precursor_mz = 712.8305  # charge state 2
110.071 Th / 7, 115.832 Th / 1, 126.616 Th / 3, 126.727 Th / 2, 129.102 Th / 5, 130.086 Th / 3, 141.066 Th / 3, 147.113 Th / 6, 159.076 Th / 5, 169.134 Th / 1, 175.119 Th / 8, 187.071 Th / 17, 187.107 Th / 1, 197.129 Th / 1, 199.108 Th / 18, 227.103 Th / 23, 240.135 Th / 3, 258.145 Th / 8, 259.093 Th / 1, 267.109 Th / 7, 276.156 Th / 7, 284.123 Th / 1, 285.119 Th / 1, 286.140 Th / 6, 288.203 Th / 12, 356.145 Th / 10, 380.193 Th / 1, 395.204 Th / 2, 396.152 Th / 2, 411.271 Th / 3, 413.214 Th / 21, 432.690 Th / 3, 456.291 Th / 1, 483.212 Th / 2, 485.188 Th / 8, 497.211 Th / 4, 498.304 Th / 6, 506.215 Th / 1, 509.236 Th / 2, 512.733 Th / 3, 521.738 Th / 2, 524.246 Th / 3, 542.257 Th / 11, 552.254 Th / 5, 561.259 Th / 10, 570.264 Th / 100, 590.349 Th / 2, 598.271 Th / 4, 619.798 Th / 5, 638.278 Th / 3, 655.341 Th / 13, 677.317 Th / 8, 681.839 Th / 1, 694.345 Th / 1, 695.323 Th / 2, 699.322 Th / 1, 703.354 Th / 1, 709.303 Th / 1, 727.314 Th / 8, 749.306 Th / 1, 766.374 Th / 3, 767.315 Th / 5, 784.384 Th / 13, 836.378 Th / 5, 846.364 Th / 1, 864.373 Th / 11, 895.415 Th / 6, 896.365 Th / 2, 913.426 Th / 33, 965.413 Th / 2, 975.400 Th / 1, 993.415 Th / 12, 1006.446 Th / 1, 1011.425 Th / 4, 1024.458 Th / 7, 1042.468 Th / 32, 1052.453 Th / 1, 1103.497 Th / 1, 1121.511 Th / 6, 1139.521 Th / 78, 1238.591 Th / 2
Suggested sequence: ADVPEEELEHEK
Match confidence: 0.99
Mods: none
Elemental formula: C60H93N15O25
Calculated mass: 1423.6467 Da
Mass error: -0.2 ppm
Matched intensity: 80%
Residues whose order the peaks leave open: none
Identified fragments: 147.113 = y1; 276.156 = y2; 413.214 = y3; 542.257 = y4; 655.341 = y5; 784.384 = y6; 913.426 = y7; 1042.468 = y8; 521.738 = y8^2; 1139.521 = y9; 570.264 = y9^2; 1238.591 = y10; 619.798 = y10^2; 677.317 = y11^2; 187.071 = b2; 286.140 = b3; 129.102 = y1-18; 130.086 = y1-17; 395.204 = y3-18; 524.246 = y4-18; 766.374 = y6-18; 895.415 = y7-18; 1024.458 = y8-18; 512.733 = y8-18^2; 1121.511 = y9-18; 561.259 = y9-18^2; 159.076 = a2; 258.145 = a3; 169.134 = internal-VP-28; 197.129 = internal-VP; 199.108 = internal-PE-28; 227.103 = internal-PE; 259.093 = internal-EE; 267.109 = internal-EH; 356.145 = internal-PEE; 380.193 = internal-LEH; 396.152 = internal-EHE; 485.188 = internal-PEEE; 509.236 = internal-ELEH; 598.271 = internal-PEEEL; 727.314 = internal-PEEELE; 110.071 = Imm-H

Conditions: Protein digestion was performed with trypsin. Acquisition details: instrument Orbitrap Exploris 480, fragmentation HCD.